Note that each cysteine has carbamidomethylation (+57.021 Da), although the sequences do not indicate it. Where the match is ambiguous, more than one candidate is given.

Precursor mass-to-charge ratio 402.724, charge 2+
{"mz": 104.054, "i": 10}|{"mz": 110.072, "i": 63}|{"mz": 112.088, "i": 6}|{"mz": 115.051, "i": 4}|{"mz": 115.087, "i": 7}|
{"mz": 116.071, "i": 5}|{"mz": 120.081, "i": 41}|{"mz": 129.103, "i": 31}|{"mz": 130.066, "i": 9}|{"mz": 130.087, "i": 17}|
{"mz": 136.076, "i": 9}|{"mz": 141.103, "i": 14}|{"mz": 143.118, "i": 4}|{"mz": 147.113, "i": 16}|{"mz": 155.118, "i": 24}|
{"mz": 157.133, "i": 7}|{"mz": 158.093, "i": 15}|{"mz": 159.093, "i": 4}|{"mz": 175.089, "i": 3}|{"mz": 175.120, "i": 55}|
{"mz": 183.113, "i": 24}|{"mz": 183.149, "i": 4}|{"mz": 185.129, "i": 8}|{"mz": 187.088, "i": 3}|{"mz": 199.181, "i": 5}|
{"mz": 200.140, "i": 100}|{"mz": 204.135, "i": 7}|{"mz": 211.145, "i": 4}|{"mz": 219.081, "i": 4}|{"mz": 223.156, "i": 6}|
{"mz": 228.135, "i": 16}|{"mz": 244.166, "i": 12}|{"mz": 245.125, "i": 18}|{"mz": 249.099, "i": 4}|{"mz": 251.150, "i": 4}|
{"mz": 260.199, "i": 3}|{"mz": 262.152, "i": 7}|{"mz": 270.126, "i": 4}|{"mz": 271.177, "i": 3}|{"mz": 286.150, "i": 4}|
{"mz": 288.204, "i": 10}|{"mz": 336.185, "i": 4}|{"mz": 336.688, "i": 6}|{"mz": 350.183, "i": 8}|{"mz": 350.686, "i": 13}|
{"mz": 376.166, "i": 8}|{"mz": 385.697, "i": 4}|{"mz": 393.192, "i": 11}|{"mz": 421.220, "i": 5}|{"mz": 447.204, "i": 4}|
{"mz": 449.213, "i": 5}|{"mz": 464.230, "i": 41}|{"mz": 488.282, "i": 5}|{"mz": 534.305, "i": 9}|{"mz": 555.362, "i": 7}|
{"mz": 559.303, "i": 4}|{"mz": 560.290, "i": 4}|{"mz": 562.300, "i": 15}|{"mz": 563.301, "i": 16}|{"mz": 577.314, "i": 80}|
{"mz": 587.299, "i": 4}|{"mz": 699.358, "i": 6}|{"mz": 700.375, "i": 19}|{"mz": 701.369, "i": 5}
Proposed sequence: NILAMSR
Confidence in the match: very high, 99%
Formula: C33H61N11O10S; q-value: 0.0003; From protein: Bystin (NCU08323, Q7SA65); Species: Neurospora crassa
Identified fragments: [(104.05, "imm(M)"), (112.09, "imm(R-17)"), (157.13, "int. LA-28"), (158.09, "y1-17"), (175.12, "y1"), (185.13, "int. LA"), (200.14, "a2"), (219.08, "int. MS"), (228.14, "b2"), (245.13, "y2-17"), (262.15, "y2"), (376.17, "y3-17"), (393.19, "y3"), (447.20, "y4-17"), (464.23, "y4"), (559.30, "y5-18"), (560.29, "y5-17"), (577.31, "y5")]

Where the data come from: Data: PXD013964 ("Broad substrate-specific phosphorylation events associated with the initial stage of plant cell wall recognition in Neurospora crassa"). Origin (species): Neurospora crassa. The sample: strain: FGSC 2489; genotype: wild type; medium: Vogel's salts, pre-grown on 2% sucrose; treatment: D-xylose; dose: 2 mM; time: 2 minute. Digested with trypsin. For these measurements the instrument was Q Exactive.